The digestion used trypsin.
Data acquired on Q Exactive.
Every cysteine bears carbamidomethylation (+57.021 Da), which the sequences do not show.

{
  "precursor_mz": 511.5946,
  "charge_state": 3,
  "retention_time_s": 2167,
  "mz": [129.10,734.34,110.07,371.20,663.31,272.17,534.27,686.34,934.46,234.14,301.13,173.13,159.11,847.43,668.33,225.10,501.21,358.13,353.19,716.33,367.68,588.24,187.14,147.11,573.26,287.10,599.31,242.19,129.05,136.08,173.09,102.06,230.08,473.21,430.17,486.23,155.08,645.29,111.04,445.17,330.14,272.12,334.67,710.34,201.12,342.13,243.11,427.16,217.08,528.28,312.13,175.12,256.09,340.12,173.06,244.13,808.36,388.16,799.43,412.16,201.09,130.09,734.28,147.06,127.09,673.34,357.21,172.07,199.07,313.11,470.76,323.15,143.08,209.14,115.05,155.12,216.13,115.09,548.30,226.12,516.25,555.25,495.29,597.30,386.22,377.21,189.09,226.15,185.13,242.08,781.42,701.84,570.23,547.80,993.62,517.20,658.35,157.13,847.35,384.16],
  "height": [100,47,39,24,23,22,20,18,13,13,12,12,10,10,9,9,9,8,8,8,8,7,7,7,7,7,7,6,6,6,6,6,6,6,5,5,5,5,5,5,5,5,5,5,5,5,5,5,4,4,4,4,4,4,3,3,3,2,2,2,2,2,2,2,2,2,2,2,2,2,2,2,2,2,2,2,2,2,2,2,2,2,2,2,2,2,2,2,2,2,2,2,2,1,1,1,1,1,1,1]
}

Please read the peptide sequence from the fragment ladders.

The precursor at m/z 511.5946 with charge 3+ has a neutral mass of 1531.762 Da.

The y ions, taken from the C-terminus, build up from water plus a proton (19.018):
y1 147.11: +128.09 = K
y2 234.14: +87.03 = S
y3 371.20: +137.06 = H
y4 534.27: +163.07 = Y
y5 663.31: +129.04 = E
y6 734.34: +71.03 = A
y7 847.43: +113.09 = L/I
y8 934.46: +87.03 = S
From the last y ion up to MH+: 598.31 = an open gap

b ladder as read from the N-terminus, with a proton (1.007) as the base:
b2 242.19: +241.18 = a gap that may be K + L/I (this step gives no order)
b3 357.21: +115.02 = D
b ion 528.28: +171.07 = a gap that may be G + N (this step gives no order)
b ion 599.31: +71.03 = A
b ion 686.34: +87.03 = S
b ion 799.43: +113.09 = L/I

From these steps alone: [gap 241.18]D[gap 171.07]ASLAEYHSK. Any L could be I.

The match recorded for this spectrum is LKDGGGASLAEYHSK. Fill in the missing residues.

LK weighs 241.179, for the gap of 241.18.
GGG weighs 171.064, for the gap of 171.07.
Whole peptide: calculated 1531.763 Da, measured 1531.762.

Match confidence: 0.99
Assigned peaks:
- y1, 147.11
- y2, 234.14
- y3, 371.20
- y4, 534.27
- y5, 663.31
- y6, 734.34
- y6^2+, 367.68
- y7, 847.43
- y8, 934.46
- y14^2+, 710.34
- b2, 242.19
- b3, 357.21
- b6, 528.28
- b7, 599.31
- b8, 686.34
- b9, 799.43
- y1-H2O, 129.10
- y1-NH3, 130.09
- y2-H2O, 216.13
- y3-H2O, 353.19
- y4-H2O, 516.25
- y5-H2O, 645.29
- y5-H2O^2+, 323.15
- y6-H2O, 716.33
- b8-H2O, 668.33
- b8-H2O^2+, 334.67
- b9-H2O, 781.42
- a8, 658.35
- int. GG, 115.05
- int. LA-CO, 157.13
- int. GGG, 172.07
- int. DG, 173.06
- int. AE-CO, 173.09
- int. SL-CO, 173.13
- int. LA, 185.13
- int. AE, 201.09
- int. SL, 201.12
- int. HS, 225.10
- int. DGG, 230.08
- int. GGGA, 243.11
- int. KD, 244.13
- int. DGGG, 287.10
- int. YH, 301.13
- int. YHS, 388.16
- int. EYH-H2O, 412.16
- int. EYH, 430.17
- int. AEYH, 501.21
- int. EYHS, 517.20
- E immonium, 102.06
- H immonium, 110.07
- Y immonium, 136.08